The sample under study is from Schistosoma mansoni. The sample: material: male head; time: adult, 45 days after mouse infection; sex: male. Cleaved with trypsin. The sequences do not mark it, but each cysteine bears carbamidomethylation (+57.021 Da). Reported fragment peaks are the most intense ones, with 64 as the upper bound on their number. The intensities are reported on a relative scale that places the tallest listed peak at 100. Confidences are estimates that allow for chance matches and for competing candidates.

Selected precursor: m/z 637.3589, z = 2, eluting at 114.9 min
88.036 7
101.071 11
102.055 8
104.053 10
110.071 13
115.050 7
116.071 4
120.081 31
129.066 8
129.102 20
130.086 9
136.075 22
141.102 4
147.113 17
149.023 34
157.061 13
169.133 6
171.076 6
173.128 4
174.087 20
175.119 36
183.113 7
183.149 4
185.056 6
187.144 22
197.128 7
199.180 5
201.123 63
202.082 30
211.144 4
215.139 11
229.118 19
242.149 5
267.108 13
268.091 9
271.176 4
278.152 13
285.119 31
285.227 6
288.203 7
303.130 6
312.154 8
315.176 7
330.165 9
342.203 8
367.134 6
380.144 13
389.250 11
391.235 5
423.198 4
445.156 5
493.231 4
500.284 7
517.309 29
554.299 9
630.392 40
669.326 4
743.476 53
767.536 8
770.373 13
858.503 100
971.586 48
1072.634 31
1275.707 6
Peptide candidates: {"NSTIDLIQTLR": 0.99}
Molecular formula: C54H96N16O19; Theoretical neutral mass: 1272.7038 Da; Bonds covered: 9 of 10; From protein: Arp2/3 complex 34 kDa subunit (G4VMP1); Residues: 241-251
Peak annotations: 175.119 [y1], 288.203 [y2], 389.250 [y3], 517.309 [y4], 630.392 [y5], 743.476 [y6], 858.503 [y7], 971.586 [y8], 1072.634 [y9], 202.082 [b2], 303.130 [b3], 271.176 [y2-NH3], 500.284 [y4-NH3], 185.056 [b2-NH3], 285.119 [b3-H2O], 174.087 [a2], 187.144 [TI-CO internal], 197.128 [TI-H2O internal], 201.123 [ID-CO internal], 215.139 [TI internal], 229.118 [ID internal], 242.149 [IQ internal], 312.154 [TID-H2O internal], 330.165 [TID internal], 342.203 [IDL internal], 101.071 [Q immonium]